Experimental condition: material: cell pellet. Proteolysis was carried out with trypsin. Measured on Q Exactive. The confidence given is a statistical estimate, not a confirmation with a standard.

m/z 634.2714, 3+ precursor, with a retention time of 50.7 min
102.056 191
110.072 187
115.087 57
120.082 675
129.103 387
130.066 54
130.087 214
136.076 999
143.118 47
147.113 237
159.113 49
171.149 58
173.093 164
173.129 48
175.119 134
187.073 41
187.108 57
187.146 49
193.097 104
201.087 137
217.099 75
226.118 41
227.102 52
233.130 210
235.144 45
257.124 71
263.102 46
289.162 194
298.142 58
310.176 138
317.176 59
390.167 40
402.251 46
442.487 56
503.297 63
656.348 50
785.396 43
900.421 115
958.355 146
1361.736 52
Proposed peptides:
#1 FDPYEGYEDEH[Oxidation]TIGGR, 0.90
Mods: oxidation on H11
Calculated mass: 1899.7911 Da
Error: +0.6 ppm
Intensity explained: 51%
Bonds covered: 8 of 15
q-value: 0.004
Neutral mass: 1899.792 Da
Ion assignments: y1 at 175.119 | y3 at 289.162 | y4 at 402.251 | y5 at 503.297 | y6 at 656.348 | y7 at 785.396 | y8 at 900.421 | b2 at 263.102 | int. EG at 187.073 | int. PYE at 390.167 | immonium E at 102.056 | immonium H at 110.072 | immonium F at 120.082 | immonium Y at 136.076